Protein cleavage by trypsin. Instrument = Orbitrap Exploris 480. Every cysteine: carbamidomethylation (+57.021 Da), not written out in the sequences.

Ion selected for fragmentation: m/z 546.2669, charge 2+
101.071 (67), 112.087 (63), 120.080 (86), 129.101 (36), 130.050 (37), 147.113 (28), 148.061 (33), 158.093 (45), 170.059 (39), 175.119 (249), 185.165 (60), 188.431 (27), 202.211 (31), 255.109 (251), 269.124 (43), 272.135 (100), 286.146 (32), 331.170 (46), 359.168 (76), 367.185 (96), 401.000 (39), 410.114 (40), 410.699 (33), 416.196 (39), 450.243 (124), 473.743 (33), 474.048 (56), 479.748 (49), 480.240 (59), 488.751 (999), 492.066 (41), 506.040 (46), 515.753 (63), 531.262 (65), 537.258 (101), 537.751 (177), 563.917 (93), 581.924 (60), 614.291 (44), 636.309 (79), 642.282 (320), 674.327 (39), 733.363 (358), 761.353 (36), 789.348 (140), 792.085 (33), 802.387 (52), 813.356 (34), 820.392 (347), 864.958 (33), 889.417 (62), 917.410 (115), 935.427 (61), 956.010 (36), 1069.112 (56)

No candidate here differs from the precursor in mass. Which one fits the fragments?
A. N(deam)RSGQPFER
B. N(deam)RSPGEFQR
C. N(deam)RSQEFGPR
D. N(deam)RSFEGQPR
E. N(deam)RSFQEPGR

The answer is B. Series b and y, matched ions: 10 for A, 13 for B, 9 for C, 9 for D and 9 for E.

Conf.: 0.99
Ions assigned: 101.071: Imm-Q, 112.087: Imm-R-NH3, 120.080: Imm-F, 158.093: y1-NH3+, 175.119: y1+, 255.109: b2-NH3+, 272.135: b2+, 331.170: a3+, 359.168: b3+, 367.185: y6++, 410.699: y7++, 450.243: y3+, 479.748: y8-H2O++, 480.240: y8-NH3++, 488.751: y8++, 537.258: parent-H2O++, 537.751: parent-NH3++, 614.291: a6+, 636.309: y5+, 642.282: b6+, 733.363: y6+, 761.353: a7+, 789.348: b7+, 802.387: y7-H2O+, 820.392: y7+, 889.417: a8+, 917.410: b8+